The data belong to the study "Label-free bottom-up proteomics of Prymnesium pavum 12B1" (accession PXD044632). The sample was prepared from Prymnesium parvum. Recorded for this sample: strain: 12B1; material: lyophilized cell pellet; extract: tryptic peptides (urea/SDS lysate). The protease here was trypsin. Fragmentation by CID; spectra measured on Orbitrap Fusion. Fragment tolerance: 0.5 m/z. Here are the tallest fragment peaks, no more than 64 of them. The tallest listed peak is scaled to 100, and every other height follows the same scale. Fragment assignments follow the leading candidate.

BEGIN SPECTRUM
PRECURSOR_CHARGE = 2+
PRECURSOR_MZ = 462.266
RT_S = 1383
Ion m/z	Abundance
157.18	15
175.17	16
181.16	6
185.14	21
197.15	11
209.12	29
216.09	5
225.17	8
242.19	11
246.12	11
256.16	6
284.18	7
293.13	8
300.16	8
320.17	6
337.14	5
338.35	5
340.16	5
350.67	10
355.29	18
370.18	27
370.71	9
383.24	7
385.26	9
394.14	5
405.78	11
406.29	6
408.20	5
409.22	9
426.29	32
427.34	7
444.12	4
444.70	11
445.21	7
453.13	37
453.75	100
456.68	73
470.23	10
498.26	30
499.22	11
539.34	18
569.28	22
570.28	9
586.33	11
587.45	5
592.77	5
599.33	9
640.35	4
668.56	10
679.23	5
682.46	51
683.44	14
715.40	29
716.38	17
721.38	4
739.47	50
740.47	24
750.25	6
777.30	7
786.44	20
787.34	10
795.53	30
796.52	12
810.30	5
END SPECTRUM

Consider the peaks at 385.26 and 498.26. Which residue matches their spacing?
The interval measures 113.00 and matches leucine or isoleucine (L/I), residue mass 113.08.

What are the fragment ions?
y2 +HK (284.18) | y3 +A (355.29) | y4 +A (426.29) | y5 +L (539.34) | y7 +AE (739.47) | y7(2+) (370.18) | y8(2+) +A (405.78) | b2 +LA (185.14) | b3 +A (256.16) | b4 +E (385.26) | b5 +L (498.26) | b6 +A (569.28) | b7 +A (640.35) | b8 +H (777.30) | y3-H2O (337.14) | y4-NH3 (409.22) | y7-H2O (721.38) | a2 (157.18) | p-H2O(2+) (453.75) | y4 iso1 (427.34) | b5 iso1 (499.22) | b6 iso1 (570.28) | y7 iso1 (740.47)

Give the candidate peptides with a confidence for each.
LAAELAAHK
Probability: 99%
Also possible: none close

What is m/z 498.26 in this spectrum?
The annotation at m/z 498.26 is b5, which stands for the first 5 residues (LAAEL), charge 1+.

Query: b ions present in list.
b2, b3, b4, b5, b6, b7 and b8.

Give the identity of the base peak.
What appears at m/z 453.75 is p-H2O(2+), namely the whole peptide after loss of water.

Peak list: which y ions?
y2, y3, y4, y5, y7 and y8.